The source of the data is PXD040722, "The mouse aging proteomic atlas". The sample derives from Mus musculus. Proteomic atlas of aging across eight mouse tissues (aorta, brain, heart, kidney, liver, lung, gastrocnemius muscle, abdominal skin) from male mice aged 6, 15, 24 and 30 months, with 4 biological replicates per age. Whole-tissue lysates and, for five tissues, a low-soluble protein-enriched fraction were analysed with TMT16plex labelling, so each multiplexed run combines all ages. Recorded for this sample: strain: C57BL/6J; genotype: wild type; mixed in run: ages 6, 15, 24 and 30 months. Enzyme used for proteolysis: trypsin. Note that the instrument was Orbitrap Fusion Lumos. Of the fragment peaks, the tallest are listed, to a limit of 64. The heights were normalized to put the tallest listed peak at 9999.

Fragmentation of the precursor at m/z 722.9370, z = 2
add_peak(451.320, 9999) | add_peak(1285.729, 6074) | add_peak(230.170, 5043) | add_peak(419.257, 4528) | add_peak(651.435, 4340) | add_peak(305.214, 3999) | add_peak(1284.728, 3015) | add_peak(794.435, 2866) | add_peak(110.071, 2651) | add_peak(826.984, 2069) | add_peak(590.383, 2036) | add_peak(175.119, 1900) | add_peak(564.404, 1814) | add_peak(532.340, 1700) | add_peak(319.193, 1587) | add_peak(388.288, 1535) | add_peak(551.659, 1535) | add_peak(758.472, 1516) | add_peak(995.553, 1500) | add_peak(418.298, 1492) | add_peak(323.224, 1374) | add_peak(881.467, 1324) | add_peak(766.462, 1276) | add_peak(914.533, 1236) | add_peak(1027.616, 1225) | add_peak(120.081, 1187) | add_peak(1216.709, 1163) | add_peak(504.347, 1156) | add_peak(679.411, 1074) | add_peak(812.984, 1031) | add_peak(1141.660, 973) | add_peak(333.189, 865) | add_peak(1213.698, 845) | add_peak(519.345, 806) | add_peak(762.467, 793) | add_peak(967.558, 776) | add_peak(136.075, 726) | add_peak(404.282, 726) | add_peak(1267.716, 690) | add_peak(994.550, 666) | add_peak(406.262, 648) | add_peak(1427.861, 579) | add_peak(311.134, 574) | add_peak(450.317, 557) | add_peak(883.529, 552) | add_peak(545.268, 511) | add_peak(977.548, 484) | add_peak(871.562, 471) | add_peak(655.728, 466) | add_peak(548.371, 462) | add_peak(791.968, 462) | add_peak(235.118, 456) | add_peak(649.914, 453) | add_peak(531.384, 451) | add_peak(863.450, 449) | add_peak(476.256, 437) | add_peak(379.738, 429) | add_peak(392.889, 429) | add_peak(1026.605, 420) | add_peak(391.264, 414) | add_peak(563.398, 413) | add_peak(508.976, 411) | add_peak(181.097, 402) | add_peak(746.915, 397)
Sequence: (+304.21)-NLFDSIK(+304.21)
Probability correct: 0.99
Lower-ranked matches: -
Mods: a TMTpro tag on the N-terminus and a TMTpro tag on K7
Molecular formula: C54[13C]14H111N11[15N]4O18
Calculated mass: 1443.8583 Da
Precursor error: +0.8 ppm
Share of listed intensity explained: 40%
Bonds covered: 6 of 6
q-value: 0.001
Protein: Cytohesin-4 (Cyth4, Q80YW0)
Residues: 233-239
Protein's organism: Mus musculus
Order not shown by the fragments: none
Marked peaks:
- immonium F, 120.081
- whole tag, 305.214
- a1, 391.264
- b1, 419.257
- y1, 451.320
- a2, 504.347
- b2, 532.340
- y2, 564.404
- y3, 651.435
- b3, 679.411
- y4, 766.462
- b4, 794.435
- b5-H2O, 863.450
- b5, 881.467
- b6, 994.550
- y6, 1026.605